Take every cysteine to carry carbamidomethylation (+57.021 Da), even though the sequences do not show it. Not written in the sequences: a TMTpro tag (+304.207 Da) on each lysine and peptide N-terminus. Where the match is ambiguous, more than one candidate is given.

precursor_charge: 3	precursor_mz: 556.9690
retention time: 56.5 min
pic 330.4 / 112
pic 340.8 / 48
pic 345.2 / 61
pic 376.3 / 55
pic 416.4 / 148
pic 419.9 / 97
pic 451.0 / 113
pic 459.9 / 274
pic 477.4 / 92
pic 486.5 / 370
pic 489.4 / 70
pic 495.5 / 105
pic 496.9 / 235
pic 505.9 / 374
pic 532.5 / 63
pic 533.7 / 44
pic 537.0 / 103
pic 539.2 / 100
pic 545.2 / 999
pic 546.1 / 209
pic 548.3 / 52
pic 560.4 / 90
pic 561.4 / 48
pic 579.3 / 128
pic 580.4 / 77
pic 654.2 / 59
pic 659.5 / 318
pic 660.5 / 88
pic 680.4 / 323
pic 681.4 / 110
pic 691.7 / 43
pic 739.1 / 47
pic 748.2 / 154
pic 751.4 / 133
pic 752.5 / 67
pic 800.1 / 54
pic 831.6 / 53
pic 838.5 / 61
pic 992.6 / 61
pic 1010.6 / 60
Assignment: IAAVN(deam)GSATSM(ox)GLR
Posterior probability: 95%
Modified residues: deamidation on N5 and oxidation on M11; Calculated mass: 1667.8837 Da; Precursor mass error: +0.9 ppm; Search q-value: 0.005; Protein match: Glucanase (DEJ46_05265, A0A5P2AQL2); Precursor neutral mass: 1667.885 Da; Residues whose order the peaks leave open: I1-A2, N5-G6, S10-M11, G12-L13
Matched peaks:
pic 330.4 / 112 = b4^2
pic 340.8 / 48 = y6^2
pic 345.2 / 61 = y3
pic 376.3 / 55 = y7^2
pic 416.4 / 148 = b6^2
pic 419.9 / 97 = y8^2
pic 451.0 / 113 = b7-H2O^2
pic 459.9 / 274 = b7^2
pic 477.4 / 92 = n/a
pic 486.5 / 370 = b8-H2O^2
pic 489.4 / 70 = b2
pic 495.5 / 105 = b8^2
pic 496.9 / 235 = y10-H2O^2
pic 505.9 / 374 = y10^2
pic 532.5 / 63 = a3
pic 533.7 / 44 = n/a
pic 537.0 / 103 = b9-H2O^2
pic 539.2 / 100 = n/a
pic 545.2 / 999 = n/a
pic 546.1 / 209 = n/a
pic 548.3 / 52 = n/a
pic 560.4 / 90 = b3
pic 561.4 / 48 = n/a
pic 579.3 / 128 = y5
pic 580.4 / 77 = n/a
pic 654.2 / 59 = n/a
pic 659.5 / 318 = b4
pic 660.5 / 88 = b4 M+1
pic 680.4 / 323 = y6
pic 681.4 / 110 = y6 M+1
pic 691.7 / 43 = n/a
pic 739.1 / 47 = b13-H2O^2
pic 748.2 / 154 = b13^2
pic 751.4 / 133 = y7
pic 752.5 / 67 = y7 M+1
pic 800.1 / 54 = n/a
pic 831.6 / 53 = b6
pic 838.5 / 61 = y8
pic 992.6 / 61 = n/a
pic 1010.6 / 60 = y10

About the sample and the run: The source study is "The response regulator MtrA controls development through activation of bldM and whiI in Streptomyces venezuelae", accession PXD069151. The sample is from Streptomyces venezuelae. Sample conditions: strain: NRRL B-65442; material: mycelium from agar colonies; time: 5 days; mixed channels: wild type and mtrA deletion, each on MYM agar and R2YE agar; genome: NZ_CP018074.1. Proteins were subjected to digestion with trypsin. Instrument used: Orbitrap Eclipse. Fragmentation used: CID. Fragment tolerance: 0.5 m/z.